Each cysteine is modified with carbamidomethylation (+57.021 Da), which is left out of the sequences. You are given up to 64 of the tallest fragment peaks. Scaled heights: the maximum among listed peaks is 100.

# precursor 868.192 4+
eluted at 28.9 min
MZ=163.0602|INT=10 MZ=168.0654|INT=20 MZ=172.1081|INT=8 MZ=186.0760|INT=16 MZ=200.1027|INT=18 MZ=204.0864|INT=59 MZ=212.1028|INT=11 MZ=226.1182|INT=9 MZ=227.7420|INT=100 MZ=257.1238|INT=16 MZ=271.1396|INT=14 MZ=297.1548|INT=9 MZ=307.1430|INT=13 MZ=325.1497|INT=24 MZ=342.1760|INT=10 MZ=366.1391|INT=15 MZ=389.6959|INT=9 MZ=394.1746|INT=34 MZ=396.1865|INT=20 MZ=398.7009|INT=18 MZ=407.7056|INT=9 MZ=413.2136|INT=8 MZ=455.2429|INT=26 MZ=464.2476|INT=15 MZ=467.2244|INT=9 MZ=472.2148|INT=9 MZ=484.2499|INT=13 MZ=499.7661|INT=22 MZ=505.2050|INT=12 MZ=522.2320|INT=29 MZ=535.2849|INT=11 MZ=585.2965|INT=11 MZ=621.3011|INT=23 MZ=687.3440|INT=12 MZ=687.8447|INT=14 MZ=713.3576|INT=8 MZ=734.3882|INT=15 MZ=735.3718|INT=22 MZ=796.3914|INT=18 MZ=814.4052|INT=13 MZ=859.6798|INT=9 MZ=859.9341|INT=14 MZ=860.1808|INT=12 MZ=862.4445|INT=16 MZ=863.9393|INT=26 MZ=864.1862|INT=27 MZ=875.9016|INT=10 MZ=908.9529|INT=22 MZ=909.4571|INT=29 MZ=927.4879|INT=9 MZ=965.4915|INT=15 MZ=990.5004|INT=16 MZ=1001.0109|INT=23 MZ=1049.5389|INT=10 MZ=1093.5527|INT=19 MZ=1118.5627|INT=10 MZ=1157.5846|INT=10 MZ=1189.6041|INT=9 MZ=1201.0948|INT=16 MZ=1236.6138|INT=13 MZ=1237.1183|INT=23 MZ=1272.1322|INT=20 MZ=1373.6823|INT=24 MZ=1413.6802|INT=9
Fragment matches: y2 +CK at 307.1430, y3 +S at 394.1746, y4 +Q at 522.2320, y5 +V at 621.3011, y6 +L at 734.3882, y7 +Q at 862.4445, y8 +Q at 990.5004, y9 +Q at 1118.5627, y10 +A at 1189.6041, y12 +PS at 1373.6823, y12^2+ at 687.3440, y16^2+ at 908.9529, y17^2+ +I at 965.4915, y18^2+ +A at 1001.0109, y20^2+ +NA at 1093.5527, y21^2+ +Q at 1157.5846, y22^2+ +S at 1201.0948, y23^2+ +A at 1236.6138, y24^2+ +A at 1272.1322, b2 +QA at 200.1027, b3 +A at 271.1396, b4 +A at 342.1760, b5 +A at 413.2136, b6 +A at 484.2499, b7 +T at 585.2965, b8 +Q at 713.3576, b9 +T at 814.4052, b10 +I at 927.4879, y4-NH3 at 505.2050, b4-NH3 at 325.1497, b5-NH3 at 396.1865, b6-NH3 at 467.2244, b9-H2O at 796.3914, a2 at 172.1081, p-NH3^4+ at 863.9393, NP internal at 212.1028, QQ internal at 257.1238, y12^2+ M+1 at 687.8447, p-NH3^4+ M+1 at 864.1862, y16^2+ M+1 at 909.4571, y23^2+ M+1 at 1237.1183
Best match: QAAAAATQTIAASQNAAISNKNPSAQQQLVQSCK
Probability: 99%
Mods: only the fixed ones
Molecular formula: C142H241N47O52S
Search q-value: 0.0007

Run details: Protease used: trypsin. Acquired with HCD fragmentation.